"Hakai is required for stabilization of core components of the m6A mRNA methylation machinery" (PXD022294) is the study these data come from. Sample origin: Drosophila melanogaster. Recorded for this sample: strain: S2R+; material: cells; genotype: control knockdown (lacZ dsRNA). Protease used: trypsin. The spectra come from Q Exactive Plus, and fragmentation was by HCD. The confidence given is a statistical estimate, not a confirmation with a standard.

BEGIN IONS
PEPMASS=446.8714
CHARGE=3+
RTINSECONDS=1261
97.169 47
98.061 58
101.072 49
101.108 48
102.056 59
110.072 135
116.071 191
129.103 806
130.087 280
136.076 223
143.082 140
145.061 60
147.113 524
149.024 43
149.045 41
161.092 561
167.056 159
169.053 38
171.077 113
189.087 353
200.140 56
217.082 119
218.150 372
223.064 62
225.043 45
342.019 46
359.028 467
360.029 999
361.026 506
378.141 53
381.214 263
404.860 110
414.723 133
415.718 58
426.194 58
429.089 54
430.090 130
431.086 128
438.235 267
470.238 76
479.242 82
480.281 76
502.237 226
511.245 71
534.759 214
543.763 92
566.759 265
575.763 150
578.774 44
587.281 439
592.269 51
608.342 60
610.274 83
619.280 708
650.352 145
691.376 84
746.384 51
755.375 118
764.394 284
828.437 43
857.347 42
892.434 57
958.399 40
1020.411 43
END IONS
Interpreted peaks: immonium Q (101.072); immonium K (101.108); immonium E (102.056); immonium H (110.072); y1-H2O (129.103); y1-NH3 (130.087); immonium Y (136.076); y1 (147.113); a2 (161.092); b2-H2O (171.077); b2 (189.087); y2-H2O (200.140); int(SE) (217.082); y2 (218.150); y3 (381.214); y8-CH4SO 2+ (479.242); y4 (480.281); y8-H2O 2+ (502.237); y8 2+ (511.245); y9-CH4SO 2+ (543.763); y9-H2O 2+ (566.759); y9 2+ (575.763); y10-CH4SO 2+ (587.281); y5 (608.342); y10-H2O 2+ (610.274); y10 2+ (619.280); y6-CH4SO (691.376); y6 (755.375); y7-CH4SO (828.437); y7 (892.434); b8 (958.399)
Interpretation: TSEEHM[Oxidation]QVYAK
Confidence in the match: almost certain
Elemental formula: C56H87N15O21S; Theoretical neutral mass: 1337.5922 Da; Intensity explained: 58%; Cleavages seen: 10 of 10; Protein match: Vinculin (Vinc, O46037); Residues: 611-621; Protein's organism: Drosophila melanogaster; Observed mass: 1337.592 Da; Residues whose order the peaks leave open: none